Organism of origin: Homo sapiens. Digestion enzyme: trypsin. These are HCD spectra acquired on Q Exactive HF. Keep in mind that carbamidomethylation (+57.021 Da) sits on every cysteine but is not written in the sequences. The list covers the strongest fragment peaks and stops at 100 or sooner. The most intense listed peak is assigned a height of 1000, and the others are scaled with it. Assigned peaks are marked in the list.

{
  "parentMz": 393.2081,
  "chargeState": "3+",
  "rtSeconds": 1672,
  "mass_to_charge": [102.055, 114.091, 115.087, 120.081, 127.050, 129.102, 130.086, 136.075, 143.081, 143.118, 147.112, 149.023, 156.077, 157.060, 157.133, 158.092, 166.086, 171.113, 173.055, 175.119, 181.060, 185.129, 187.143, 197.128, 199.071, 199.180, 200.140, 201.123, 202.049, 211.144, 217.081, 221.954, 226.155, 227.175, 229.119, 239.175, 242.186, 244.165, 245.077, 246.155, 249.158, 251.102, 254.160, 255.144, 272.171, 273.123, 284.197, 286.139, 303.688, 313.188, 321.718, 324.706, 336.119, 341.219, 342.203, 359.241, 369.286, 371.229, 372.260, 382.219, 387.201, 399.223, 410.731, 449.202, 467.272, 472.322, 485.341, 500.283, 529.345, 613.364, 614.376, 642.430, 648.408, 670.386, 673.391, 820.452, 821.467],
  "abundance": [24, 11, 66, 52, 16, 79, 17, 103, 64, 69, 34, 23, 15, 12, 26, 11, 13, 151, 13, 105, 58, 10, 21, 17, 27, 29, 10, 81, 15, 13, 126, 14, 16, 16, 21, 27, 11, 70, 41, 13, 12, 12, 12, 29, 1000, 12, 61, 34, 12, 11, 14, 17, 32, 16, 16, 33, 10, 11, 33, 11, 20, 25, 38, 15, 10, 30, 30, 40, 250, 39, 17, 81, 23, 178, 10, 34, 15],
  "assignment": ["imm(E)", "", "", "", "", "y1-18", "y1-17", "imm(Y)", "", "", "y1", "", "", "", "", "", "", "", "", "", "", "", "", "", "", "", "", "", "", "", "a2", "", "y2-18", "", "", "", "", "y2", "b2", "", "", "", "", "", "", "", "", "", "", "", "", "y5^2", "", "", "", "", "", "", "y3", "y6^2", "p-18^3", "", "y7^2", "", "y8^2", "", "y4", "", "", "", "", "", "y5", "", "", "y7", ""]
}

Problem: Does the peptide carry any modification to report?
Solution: No reportable modification.

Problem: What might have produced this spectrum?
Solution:
- DELGDYLKPK (99%)